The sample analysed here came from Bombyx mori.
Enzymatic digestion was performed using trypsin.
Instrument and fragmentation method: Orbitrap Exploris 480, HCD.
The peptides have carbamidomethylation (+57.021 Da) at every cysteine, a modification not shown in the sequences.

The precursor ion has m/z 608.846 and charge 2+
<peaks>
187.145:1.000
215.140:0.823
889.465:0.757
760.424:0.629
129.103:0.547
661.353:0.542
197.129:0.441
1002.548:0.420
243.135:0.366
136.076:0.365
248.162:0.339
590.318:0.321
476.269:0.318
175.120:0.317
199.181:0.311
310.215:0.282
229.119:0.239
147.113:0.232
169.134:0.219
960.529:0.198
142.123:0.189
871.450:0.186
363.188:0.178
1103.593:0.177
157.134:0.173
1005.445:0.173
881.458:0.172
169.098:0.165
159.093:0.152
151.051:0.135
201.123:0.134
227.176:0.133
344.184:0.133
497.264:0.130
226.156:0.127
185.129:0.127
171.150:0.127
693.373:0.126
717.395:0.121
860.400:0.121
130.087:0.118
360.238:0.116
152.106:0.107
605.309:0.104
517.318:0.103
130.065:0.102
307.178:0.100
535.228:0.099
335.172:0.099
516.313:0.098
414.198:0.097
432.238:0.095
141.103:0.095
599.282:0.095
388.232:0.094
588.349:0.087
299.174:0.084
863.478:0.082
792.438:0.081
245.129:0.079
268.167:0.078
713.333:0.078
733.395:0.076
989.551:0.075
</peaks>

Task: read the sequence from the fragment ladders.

The precursor m/z of 608.846 at charge 2+ translates to a neutral mass of 1215.677 Da.

y ladder as read from the C-terminus, with water plus a proton (19.018) as the base:
y1 147.113: +128.095 = K
y2 248.162: +101.049 = T
y3 363.188: +115.026 = D
y4 476.269: +113.081 = L/I
y5 590.318: +114.049 = N
y6 661.353: +71.035 = A
y7 760.424: +99.071 = V
y8 889.465: +129.041 = E
y9 1002.548: +113.083 = L/I
y10 1103.593: +101.045 = T
Gap between the last y ion and the whole peptide (MH+): 113.09 = L/I

The matching sequence is LTIEVANLDTK, which has a calculated mass of 1215.671 Da. The ladders do not distinguish L from I.

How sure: firm
Explained peaks: 129.103: y(1)-H2O, 130.087: y(1)-NH3, 147.113: y(1), 187.145: a(2), 197.129: b(2)-H2O, 201.123: int(EV-CO), 215.140: b(2), 229.119: int(EV), 243.135: int(IE), 248.162: y(2), 299.174: int(ANL), 310.215: b(3)-H2O, 344.184: int(TIE), 363.188: y(3), 414.198: int(EVAN), 476.269: y(4), 590.318: y(5), 661.353: y(6), 760.424: y(7), 871.450: y(8)-H2O, 889.465: y(8), 1002.548: y(9), 1103.593: y(10)